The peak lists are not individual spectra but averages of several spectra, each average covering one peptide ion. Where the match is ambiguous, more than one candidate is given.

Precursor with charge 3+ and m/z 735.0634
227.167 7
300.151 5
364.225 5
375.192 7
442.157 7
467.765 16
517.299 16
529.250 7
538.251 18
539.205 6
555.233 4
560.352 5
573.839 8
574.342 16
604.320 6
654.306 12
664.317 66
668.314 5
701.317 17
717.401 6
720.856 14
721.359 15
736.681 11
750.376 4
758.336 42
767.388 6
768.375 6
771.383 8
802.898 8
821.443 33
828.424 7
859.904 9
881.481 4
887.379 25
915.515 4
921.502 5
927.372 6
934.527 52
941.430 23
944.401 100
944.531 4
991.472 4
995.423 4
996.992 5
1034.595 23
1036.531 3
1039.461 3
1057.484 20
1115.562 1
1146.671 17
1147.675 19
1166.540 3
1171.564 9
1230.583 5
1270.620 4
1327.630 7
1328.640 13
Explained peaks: y3 +AER 375.192 | y4 +Y 538.251 | y5 +Y 701.317 | y6 +G 758.336 | y7 +E 887.379 | y8 +G 944.401 | y9 +L 1057.484 | y9^2+ 529.250 | b3 +LIH 364.225 | b7 821.443 | b8 +L 934.527 | b8^2+ 467.765 | b9^2+ +V 517.299 | b10 +L 1146.671 | b10^2+ 573.839 | y8-NH3 927.372 | y9-H2O 1039.461 | y18-H2O^2+ 1036.531 | LGE internal 300.151 | b10 isotope 1147.675
ID: LIHTNELLVLLGEGYYAER
Assignment confidence: near certain
Elemental formula: C101H159N25O30; Backbone bonds with an ion: 11 of 18; Order taken from the database: L1-H3, T4-L7, A17-R19

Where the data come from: Sample source (organism): Zea mays. Ion dissociation was performed by CID.